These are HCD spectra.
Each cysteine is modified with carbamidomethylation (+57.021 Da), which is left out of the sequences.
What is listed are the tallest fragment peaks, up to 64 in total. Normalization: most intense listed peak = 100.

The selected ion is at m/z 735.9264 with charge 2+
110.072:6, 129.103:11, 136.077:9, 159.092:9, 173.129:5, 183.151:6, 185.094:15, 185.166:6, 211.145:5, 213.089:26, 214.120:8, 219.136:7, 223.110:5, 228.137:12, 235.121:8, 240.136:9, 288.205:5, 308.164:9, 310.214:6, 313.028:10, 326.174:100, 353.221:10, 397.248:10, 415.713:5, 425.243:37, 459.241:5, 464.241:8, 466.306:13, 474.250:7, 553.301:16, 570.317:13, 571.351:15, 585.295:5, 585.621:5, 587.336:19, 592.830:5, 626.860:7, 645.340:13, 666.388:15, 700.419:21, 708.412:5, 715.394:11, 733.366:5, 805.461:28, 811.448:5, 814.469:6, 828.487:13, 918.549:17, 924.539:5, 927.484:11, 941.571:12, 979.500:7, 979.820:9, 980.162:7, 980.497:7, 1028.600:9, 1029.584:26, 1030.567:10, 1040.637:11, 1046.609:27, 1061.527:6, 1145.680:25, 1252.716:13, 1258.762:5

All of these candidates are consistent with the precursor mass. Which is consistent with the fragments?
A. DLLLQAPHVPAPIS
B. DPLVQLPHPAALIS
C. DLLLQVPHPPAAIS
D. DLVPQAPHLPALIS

Answer: B
Match counts for b and y ions: 3 for A, 16 for B, 3 for C and 8 for D.

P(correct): 0.99
Fragment ions: 110.072 is immonium H, 183.151 is internal PL-CO, 185.094 is a2, 211.145 is internal PL, 213.089 is b2, 219.136 is y2, 228.137 is internal VQ, 235.121 is internal PH, 240.136 is internal PAA, 308.164 is b3-H2O, 310.214 is internal PLV, 326.174 is b3, 353.221 is internal PAAL, 397.248 is a4, 425.243 is b4, 466.306 is internal PAALI, 474.250 is internal PHPAA, 553.301 is b5, 570.317 is b11^2, 571.351 is y6, 587.336 is internal PHPAAL, 626.860 is b12^2, 666.388 is b6, 708.412 is y7, 805.461 is y8, 918.549 is y9, 1028.600 is y10-H2O, 1029.584 is y10-NH3, 1046.609 is y10, 1145.680 is y11, 1252.716 is b12, 1258.762 is y12